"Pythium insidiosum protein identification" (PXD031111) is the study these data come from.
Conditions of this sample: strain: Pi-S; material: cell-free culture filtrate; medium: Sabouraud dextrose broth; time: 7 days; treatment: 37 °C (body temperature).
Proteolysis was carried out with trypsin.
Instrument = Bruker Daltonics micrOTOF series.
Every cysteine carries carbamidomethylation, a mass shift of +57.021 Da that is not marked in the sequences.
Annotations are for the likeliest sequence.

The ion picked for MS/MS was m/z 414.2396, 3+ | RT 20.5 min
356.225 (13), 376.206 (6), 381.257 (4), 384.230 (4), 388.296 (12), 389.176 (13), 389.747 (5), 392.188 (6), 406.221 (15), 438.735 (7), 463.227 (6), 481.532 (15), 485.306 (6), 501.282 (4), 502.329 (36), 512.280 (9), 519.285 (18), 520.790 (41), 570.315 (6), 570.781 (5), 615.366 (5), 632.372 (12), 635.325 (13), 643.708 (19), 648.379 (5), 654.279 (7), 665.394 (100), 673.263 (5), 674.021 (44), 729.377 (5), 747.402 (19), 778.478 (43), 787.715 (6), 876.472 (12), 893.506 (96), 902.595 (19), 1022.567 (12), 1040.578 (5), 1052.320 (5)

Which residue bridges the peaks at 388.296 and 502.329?
The observed gap, 114.033, agrees with the residue mass of asparagine (N), 114.043.

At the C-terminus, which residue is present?
Lysine, i.e. K.

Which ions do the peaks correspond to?
388.296: y3 +KIK
502.329: y4 +N
665.394: y5 +Y
778.478: y6 +I
389.747: y6++
893.506: y7 +D
1040.578: y8 +F
520.790: y8++
463.227: b4
485.306: y4-NH3
648.379: y5-NH3
876.472: y7-NH3
1022.567: y8-H2O
512.280: y8-NH3++
356.225: int. NKI

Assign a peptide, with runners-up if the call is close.
TVFDIYNKIK (99%)

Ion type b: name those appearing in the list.
b4.

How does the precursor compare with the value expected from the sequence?
The error is +8.6 ppm relative to the theoretical m/z of 414.2361.